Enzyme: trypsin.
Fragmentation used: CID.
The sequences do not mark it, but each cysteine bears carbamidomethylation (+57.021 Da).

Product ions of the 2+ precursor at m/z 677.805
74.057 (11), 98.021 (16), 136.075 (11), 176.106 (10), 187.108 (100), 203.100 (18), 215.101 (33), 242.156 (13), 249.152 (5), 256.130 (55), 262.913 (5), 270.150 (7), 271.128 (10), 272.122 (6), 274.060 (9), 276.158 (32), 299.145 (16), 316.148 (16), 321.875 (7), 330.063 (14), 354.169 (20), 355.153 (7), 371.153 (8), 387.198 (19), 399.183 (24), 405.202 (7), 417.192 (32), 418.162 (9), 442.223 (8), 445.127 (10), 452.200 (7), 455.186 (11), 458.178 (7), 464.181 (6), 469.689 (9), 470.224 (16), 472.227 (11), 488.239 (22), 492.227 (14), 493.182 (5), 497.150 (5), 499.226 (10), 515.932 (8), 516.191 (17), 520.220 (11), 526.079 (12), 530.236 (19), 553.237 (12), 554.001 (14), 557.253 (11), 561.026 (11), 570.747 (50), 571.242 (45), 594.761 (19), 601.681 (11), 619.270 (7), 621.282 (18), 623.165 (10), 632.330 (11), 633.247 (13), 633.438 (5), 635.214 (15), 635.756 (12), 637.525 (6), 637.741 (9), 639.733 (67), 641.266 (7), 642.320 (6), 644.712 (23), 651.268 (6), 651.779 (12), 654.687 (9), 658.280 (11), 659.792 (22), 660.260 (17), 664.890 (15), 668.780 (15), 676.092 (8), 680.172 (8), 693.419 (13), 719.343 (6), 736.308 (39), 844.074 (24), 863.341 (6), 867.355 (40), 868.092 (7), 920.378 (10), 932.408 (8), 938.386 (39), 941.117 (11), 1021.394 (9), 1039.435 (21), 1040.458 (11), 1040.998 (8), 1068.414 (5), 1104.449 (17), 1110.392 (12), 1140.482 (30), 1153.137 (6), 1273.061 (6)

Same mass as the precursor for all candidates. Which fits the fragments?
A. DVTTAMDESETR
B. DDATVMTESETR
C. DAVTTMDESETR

The answer is A. The counts of b and y ions that match are 16 for A, 4 for B and 7 for C.

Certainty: 90%
Peak labels: 187.108 -> a2; 215.101 -> b2; 316.148 -> b3; 387.198 -> y3-H2O; 399.183 -> b4-H2O; 405.202 -> y3; 417.192 -> b4; 469.689 -> y8(2+); 470.224 -> b5-H2O; 488.239 -> b5; 520.220 -> y9(2+); 570.747 -> y10(2+); 619.270 -> b6; 621.282 -> y5; 668.780 -> parent-H2O(2+); 736.308 -> y6; 863.341 -> b8; 867.355 -> y7; 920.378 -> y8-H2O; 938.386 -> y8; 1039.435 -> y9; 1140.482 -> y10